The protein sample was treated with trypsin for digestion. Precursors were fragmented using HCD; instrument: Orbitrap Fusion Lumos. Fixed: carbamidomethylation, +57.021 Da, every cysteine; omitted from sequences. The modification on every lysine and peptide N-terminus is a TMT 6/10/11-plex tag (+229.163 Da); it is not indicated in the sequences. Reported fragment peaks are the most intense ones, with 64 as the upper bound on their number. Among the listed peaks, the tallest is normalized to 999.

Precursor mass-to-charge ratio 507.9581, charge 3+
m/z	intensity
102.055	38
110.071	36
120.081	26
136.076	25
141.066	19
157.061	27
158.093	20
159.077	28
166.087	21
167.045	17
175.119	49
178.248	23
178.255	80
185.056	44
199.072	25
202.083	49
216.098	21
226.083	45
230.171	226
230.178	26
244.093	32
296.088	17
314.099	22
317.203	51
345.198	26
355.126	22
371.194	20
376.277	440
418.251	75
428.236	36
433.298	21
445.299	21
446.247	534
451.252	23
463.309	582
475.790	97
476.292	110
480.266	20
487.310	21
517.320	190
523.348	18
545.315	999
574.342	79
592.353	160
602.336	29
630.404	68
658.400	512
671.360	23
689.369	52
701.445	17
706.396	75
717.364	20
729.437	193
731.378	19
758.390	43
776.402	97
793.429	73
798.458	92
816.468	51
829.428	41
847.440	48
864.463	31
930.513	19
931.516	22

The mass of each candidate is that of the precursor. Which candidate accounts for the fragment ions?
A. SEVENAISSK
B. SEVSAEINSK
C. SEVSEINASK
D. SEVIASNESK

Candidate D: SEVIASNESK.

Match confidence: high, 99%
Assigned peaks: y1 at 376.277; y2 at 463.309; y3 at 592.353; y4 at 706.396; y5 at 793.429; y6 at 864.463; b1 at 317.203; b2 at 446.247; b3 at 545.315; b4 at 658.400; b5 at 729.437; b6 at 816.468; b7 at 930.513; y2-H2O at 445.299; y3-H2O at 574.342; y4-NH3 at 689.369; y5-NH3 at 776.402; y6-NH3 at 847.440; b2-H2O at 428.236; b6-H2O at 798.458; a2 at 418.251; a3 at 517.320; a4 at 630.404; a5 at 701.445; int. AS-H2O at 141.066; int. AS at 159.077; int. SN at 202.083; int. NE-CO at 216.098; int. NE-H2O at 226.083; int. NE at 244.093; Imm-E at 102.055; cleaved tag at 230.171; b7 iso1 at 931.516